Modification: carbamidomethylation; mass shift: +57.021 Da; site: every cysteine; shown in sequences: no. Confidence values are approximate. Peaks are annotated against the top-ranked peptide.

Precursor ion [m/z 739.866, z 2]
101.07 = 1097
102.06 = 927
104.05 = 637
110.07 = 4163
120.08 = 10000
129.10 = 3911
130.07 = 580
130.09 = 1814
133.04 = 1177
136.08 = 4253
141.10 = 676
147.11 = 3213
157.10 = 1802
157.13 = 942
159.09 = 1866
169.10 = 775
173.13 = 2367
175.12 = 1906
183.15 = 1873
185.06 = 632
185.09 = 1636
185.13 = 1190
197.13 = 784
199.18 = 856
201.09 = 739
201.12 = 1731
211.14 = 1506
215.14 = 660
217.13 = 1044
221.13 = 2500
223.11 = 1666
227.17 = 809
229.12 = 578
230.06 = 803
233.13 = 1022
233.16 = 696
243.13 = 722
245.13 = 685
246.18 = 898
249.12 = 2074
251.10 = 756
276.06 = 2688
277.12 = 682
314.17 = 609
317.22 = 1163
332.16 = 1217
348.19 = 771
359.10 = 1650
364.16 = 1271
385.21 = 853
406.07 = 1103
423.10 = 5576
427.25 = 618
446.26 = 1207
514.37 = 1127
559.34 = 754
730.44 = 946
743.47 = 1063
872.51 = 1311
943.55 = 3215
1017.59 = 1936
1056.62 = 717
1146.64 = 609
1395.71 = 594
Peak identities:
  147.11 y1 +K
  246.18 y2 +V
  317.22 y3 +A
  446.26 y4 +E
  559.34 y5 +I
  743.47 y7 +AI
  872.51 y8 +E
  943.55 y9 +A
  1056.62 y10 +I
  276.06 b2 +CD
  423.10 b3 +M(ox)
  129.10 y1-H2O
  130.09 y1-NH3
  359.10 b3-CH4SO
  133.04 a1
  314.17 internal-IAE
  385.21 internal-IAEA
  102.06 imm(E)
  104.05 imm(M)
Likeliest peptide: CDM(ox)IAEAIIEAVK (confident)
Mods: oxidation on M3 | Molecular formula: C62H107N15O22S2 | Theoretical neutral mass: 1477.7157 Da | Bond coverage: 10 of 12 | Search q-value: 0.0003 | Order not shown by the fragments: C1-D2, A7-I8

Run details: The protease here was trypsin. Instrument used: Q Exactive. Peaks come from MaxQuant's processed lists, in which most multiply charged fragments are given as 1+.